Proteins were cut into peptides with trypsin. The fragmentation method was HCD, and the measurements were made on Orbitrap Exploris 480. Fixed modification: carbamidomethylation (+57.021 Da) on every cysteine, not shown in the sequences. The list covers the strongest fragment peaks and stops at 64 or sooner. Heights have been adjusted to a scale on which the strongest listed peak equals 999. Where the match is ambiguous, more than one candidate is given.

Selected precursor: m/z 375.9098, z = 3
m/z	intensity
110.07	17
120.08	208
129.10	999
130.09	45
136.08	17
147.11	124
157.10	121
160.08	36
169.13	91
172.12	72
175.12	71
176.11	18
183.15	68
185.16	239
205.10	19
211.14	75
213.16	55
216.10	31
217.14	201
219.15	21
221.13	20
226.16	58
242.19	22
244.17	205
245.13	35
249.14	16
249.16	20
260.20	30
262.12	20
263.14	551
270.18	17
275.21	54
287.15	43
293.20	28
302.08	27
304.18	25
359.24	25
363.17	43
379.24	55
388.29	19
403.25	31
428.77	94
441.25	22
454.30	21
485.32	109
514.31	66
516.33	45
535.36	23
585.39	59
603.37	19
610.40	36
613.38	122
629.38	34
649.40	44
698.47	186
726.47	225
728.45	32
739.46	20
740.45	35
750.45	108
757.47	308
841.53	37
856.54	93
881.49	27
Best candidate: GVLVFRPLPK (confident)
Modified residues: none; Molecular formula: C55H92N14O11; Calculated mass: 1124.7070 Da; Precursor mass error: +0.5 ppm; Explained intensity: 56%; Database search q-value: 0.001; Precursor neutral mass: 1124.708 Da; Peptide ends: one end was not made by the enzyme; Order not fixed by the main ion series: G1-V2, P7-L8
Peak identities: 129.10 a2; 757.47 y6; 185.16 int. VL-CO; 120.08 immonium F; 244.17 y2; 147.11 y1; 157.10 b2; 485.32 y8^2; 428.77 y7^2; 856.54 y7; 211.14 int. PL; 183.15 int. PL-CO; 514.31 int. FRPL; 226.16 y2-H2O; 213.16 int. VL; 379.24 y6^2; 516.33 int. LVFR; 130.09 y1-NH3; 610.40 y5; 740.45 y6-NH3; 403.25 int. VFR; 304.18 int. FR; 242.19 a3; 454.30 y4; 270.18 b3